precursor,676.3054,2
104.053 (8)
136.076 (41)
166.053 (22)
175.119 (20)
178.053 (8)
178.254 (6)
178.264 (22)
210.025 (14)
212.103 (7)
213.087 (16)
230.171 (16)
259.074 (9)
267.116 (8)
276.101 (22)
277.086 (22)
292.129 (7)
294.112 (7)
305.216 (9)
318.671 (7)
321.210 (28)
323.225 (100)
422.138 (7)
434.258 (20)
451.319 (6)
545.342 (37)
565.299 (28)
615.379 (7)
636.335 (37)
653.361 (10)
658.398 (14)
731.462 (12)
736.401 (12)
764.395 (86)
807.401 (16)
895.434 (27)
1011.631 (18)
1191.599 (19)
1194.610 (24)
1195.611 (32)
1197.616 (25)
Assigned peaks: 104.05 is Imm-M; 136.08 is Imm-Y; 166.05 is y1; 276.10 is y2-H2O; 277.09 is y2-NH3; 294.11 is y2; 305.22 is tag ion; 434.26 is b1; 565.30 is b2; 636.34 is b3; 736.40 is a4; 764.40 is b4; 895.43 is b5
Proposed sequence: (tmtpro)-EMAQMYQM(ox)
P(correct): 99%
Modifications: a TMTpro tag on the N-terminus and oxidation on M8
Share of listed intensity explained: 41%
Cleavages seen: 7 of 7
Neutral mass: 1350.596 Da
Peptide ends: one end was not made by the enzyme
Order not shown by the fragments: none

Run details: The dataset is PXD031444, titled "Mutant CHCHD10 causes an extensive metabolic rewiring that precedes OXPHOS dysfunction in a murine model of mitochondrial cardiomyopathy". Species: Mus musculus. Conditions of this sample: material: heart. Digestion enzyme: trypsin. The measurements used Orbitrap Fusion Lumos as the mass spectrometer and HCD for fragmentation.